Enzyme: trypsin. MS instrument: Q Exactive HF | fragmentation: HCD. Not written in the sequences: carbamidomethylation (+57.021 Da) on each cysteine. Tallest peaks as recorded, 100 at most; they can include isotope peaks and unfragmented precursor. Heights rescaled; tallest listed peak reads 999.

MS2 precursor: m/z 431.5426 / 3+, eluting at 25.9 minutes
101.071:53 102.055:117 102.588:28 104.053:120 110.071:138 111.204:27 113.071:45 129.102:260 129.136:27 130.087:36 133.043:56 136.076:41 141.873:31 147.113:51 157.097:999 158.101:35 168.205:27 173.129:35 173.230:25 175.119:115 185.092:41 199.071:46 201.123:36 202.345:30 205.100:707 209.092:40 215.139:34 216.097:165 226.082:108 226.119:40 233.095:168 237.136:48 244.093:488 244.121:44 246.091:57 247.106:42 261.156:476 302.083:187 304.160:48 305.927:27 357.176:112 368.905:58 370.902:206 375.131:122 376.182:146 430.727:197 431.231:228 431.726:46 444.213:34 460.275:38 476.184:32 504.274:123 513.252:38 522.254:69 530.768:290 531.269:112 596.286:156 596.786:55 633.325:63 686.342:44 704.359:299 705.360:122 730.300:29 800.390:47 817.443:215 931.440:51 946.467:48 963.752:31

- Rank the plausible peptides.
  TMNEIAEKN[+0.9840]NK, 0.90; alternatively TMNEIAEKNN[+0.9840]K, 0.05
These differ only in where the modification sits.

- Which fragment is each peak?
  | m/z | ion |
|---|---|
| 147.113 | y1 |
| 261.156 | y2 |
| 376.182 | y3 |
| 504.274 | y4 |
| 633.325 | y5 |
| 704.359 | y6 |
| 817.443 | y7 |
| 530.768 | y9++ |
| 596.286 | y10++ |
| 233.095 | b2 |
| 476.184 | b4 |
| 129.102 | y1-H2O |
| 130.087 | y1-NH3 |
| 686.342 | y6-H2O |
| 522.254 | y9-NH3++ |
| 205.100 | a2 |
| 216.097 | int. NE-CO |
| 226.082 | int. NE-H2O |
| 244.093 | int. NE |
| 246.091 | int. MN |
| 357.176 | int. NEI |
| 375.131 | int. MNE |
| 444.213 | int. AEKN[+0.9840] |
| 102.055 | imm E |
| 104.053 | imm M |
| 531.269 | y9++ isotope |
| 596.786 | y10++ isotope |
| 705.360 | y6 isotope |

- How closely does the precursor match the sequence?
  The m/z should be 431.5432 in theory, so the error is -1.4 ppm.

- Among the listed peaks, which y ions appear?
  y1, y2, y3, y4, y5, y6, y7, y9 and y10.